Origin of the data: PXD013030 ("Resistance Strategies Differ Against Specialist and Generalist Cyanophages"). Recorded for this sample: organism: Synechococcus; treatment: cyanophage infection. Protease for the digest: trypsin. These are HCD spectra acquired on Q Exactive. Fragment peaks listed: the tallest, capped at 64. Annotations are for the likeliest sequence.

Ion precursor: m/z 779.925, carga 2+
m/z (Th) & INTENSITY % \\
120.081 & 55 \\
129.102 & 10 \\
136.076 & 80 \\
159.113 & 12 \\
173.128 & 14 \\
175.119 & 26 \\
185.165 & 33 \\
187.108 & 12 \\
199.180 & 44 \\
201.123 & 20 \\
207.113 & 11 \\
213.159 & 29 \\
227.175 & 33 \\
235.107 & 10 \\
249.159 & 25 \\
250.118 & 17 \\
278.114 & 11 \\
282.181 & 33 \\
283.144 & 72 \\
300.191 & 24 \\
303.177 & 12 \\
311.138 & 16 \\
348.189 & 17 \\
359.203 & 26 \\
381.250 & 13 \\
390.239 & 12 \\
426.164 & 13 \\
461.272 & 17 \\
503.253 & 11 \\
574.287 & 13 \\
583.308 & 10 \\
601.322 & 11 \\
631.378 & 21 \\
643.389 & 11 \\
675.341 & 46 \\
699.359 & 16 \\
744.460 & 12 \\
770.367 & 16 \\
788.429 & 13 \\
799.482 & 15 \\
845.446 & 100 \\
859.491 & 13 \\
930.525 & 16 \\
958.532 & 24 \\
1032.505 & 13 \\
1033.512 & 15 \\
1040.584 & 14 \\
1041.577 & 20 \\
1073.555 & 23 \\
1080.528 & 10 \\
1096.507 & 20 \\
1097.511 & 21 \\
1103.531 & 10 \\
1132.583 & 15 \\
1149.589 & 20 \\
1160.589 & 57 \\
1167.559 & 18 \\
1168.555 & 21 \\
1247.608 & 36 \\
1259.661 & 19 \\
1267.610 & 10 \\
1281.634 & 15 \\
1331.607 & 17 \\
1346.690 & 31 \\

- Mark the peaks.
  {"y1": 175.119, "y2": 303.177, "y4": 503.253, "y6": 675.341, "y7": 788.429, "y8": 845.446, "y9": 958.532, "y10": 1073.555, "y11": 1160.589, "y12": 1259.661, "y13": 1346.690, "b2": 213.159, "b3": 300.191, "b6": 601.322, "b3-18": 282.181, "b4-18": 381.250, "b6-18": 583.308, "a2": 185.165}

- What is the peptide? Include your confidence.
  VLSVSDIGITAAEQR (confidence 99%)